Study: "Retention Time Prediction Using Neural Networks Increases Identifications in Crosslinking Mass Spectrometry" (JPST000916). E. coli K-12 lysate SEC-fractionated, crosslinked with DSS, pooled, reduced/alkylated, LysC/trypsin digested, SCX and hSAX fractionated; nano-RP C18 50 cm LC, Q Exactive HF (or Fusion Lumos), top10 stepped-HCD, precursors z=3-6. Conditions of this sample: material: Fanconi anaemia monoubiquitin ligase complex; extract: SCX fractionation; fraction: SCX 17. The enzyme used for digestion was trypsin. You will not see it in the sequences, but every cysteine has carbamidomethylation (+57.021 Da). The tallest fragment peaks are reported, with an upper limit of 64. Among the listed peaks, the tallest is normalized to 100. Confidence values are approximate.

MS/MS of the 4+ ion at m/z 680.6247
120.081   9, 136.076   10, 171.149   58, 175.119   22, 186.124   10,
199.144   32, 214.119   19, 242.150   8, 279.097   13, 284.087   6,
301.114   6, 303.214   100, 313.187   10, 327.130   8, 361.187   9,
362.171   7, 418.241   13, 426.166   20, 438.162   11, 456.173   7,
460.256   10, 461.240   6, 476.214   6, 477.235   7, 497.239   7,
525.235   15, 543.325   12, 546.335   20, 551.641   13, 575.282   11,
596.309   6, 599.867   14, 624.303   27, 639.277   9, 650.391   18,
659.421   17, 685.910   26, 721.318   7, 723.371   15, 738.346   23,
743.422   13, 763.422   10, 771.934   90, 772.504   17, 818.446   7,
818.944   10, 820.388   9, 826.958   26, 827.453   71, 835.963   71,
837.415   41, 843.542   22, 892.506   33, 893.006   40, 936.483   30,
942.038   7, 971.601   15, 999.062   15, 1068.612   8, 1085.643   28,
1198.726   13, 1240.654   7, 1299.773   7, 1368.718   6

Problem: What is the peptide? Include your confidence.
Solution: VVYDFVNVIQGDATLNQALIKDKR
Confidence: confident

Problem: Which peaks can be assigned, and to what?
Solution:
imm(F): 120.08
imm(Y): 136.08
a2: 171.15
y1: 175.12
internal VN-CO: 186.12
b2: 199.14
internal VN: 214.12
internal IQ: 242.15
internal YD: 279.10
internal QGD: 301.11
y2: 303.21
internal VNV: 313.19
internal FVN: 361.19
internal DFV: 362.17
y3: 418.24
internal YDF: 426.17
internal FVNV: 460.26
internal DFVN: 476.21
b4: 477.24
internal VYDF: 525.24
y9(2+): 543.33
y4: 546.34
a5: 596.31
y10(2+): 599.87
b5: 624.30
y11(2+): 650.39
y5: 659.42
y12(2+): 685.91
b6: 723.37
y13(2+): 743.42
y14-NH3(2+): 763.42
y14(2+): 771.93
y6: 772.50
b7-NH3: 820.39
y15-H2O(2+): 826.96
y15-NH3(2+): 827.45
y15(2+): 835.96
b7: 837.42
y7: 843.54
y16(2+): 892.51
y16(2+) 13C: 893.01
b8: 936.48
y17(2+): 942.04
y8: 971.60
y18(2+): 999.06
y9-NH3: 1068.61
y9: 1085.64
y10: 1198.73
y11: 1299.77